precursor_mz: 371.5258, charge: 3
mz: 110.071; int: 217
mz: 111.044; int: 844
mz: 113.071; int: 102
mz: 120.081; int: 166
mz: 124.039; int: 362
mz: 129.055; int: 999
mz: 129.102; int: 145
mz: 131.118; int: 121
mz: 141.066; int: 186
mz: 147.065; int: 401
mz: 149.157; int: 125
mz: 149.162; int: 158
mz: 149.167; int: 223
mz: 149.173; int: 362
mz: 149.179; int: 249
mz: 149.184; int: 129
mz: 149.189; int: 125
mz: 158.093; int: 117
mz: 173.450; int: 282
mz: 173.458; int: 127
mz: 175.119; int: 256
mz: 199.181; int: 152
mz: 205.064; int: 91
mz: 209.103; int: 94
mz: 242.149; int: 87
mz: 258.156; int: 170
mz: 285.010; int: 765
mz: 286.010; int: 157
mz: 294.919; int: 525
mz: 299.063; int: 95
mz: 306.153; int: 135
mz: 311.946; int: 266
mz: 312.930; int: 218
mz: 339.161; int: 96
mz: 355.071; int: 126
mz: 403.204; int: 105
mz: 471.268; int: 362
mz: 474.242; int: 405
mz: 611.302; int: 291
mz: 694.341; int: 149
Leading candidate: ILQM(ox)HANNR
Conf.: confident, 98%
Theoretical neutral mass: 1111.5557 Da
Error: -0.1 ppm
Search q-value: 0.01
From protein: Elongation factor G (fusA, Q8R602)
Neutral mass: 1111.556 Da
Order taken from the database: I1-M4
Peak annotations:
mz: 110.071; int: 217; ion: H immonium
mz: 111.044; int: 844; ion: unassigned
mz: 113.071; int: 102; ion: unassigned
mz: 120.081; int: 166; ion: unassigned
mz: 124.039; int: 362; ion: unassigned
mz: 129.055; int: 999; ion: unassigned
mz: 129.102; int: 145; ion: unassigned
mz: 131.118; int: 121; ion: unassigned
mz: 141.066; int: 186; ion: unassigned
mz: 147.065; int: 401; ion: unassigned
mz: 149.157; int: 125; ion: unassigned
mz: 149.162; int: 158; ion: unassigned
mz: 149.167; int: 223; ion: unassigned
mz: 149.173; int: 362; ion: unassigned
mz: 149.179; int: 249; ion: unassigned
mz: 149.184; int: 129; ion: unassigned
mz: 149.189; int: 125; ion: unassigned
mz: 158.093; int: 117; ion: y_1-NH3
mz: 173.450; int: 282; ion: unassigned
mz: 173.458; int: 127; ion: unassigned
mz: 175.119; int: 256; ion: y_1
mz: 199.181; int: 152; ion: a_2
mz: 205.064; int: 91; ion: unassigned
mz: 209.103; int: 94; ion: unassigned
mz: 242.149; int: 87; ion: unassigned
mz: 258.156; int: 170; ion: unassigned
mz: 285.010; int: 765; ion: unassigned
mz: 286.010; int: 157; ion: unassigned
mz: 294.919; int: 525; ion: unassigned
mz: 299.063; int: 95; ion: unassigned
mz: 306.153; int: 135; ion: y_5++
mz: 311.946; int: 266; ion: unassigned
mz: 312.930; int: 218; ion: unassigned
mz: 339.161; int: 96; ion: unassigned
mz: 355.071; int: 126; ion: unassigned
mz: 403.204; int: 105; ion: y_3
mz: 471.268; int: 362; ion: unassigned
mz: 474.242; int: 405; ion: y_4
mz: 611.302; int: 291; ion: y_5
mz: 694.341; int: 149; ion: y_6-CH4SO

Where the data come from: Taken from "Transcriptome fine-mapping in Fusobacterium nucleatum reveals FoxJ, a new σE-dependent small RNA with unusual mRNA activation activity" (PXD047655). The sample was taken from Fusobacterium nucleatum subsp. nucleatum ATCC 23726. Recorded for this sample: strain: ATCC 23726; material: cells; genome: NZ_CP028109.1. The proteins had been digested by trypsin. For these measurements the instrument was Orbitrap Fusion and fragmentation was done by HCD.